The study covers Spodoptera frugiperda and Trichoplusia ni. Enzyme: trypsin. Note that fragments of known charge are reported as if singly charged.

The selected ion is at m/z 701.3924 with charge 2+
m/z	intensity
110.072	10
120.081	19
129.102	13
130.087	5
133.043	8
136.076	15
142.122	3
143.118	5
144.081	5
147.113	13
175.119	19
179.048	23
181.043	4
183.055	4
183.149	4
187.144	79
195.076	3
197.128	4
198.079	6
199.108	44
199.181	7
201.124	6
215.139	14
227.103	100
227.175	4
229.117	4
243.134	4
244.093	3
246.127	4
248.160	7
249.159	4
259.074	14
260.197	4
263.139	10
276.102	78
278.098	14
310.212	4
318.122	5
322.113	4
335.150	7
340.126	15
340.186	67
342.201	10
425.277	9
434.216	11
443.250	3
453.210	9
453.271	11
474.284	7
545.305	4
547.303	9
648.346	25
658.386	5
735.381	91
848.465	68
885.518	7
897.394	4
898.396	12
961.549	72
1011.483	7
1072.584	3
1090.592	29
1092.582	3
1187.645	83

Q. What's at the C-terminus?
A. Residue: arginine (R).

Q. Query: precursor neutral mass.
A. Neutral mass = 2 × (m/z − 1.00728) = 1400.770 Da.

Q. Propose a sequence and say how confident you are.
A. TIPELLSTLVC(cam)R, high

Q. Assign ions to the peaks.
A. 133.043 imm(C(cam)); 175.119 y1; 187.144 a2; 197.128 b2-H2O; 199.108 PE-CO internal; 199.181 LL-CO internal; 201.124 LS internal; 215.139 b2; 227.103 PE internal; 227.175 LL internal; 243.134 EL internal; 318.122 y2-NH3; 335.150 y2; 340.186 IPE internal; 434.216 y3; 443.250 ELLS internal; 453.271 IPEL internal; 547.303 y4; 648.346 y5; 735.381 y6; 848.465 y7; 961.549 y8; 1072.584 y9-H2O; 1090.592 y9; 1187.645 y10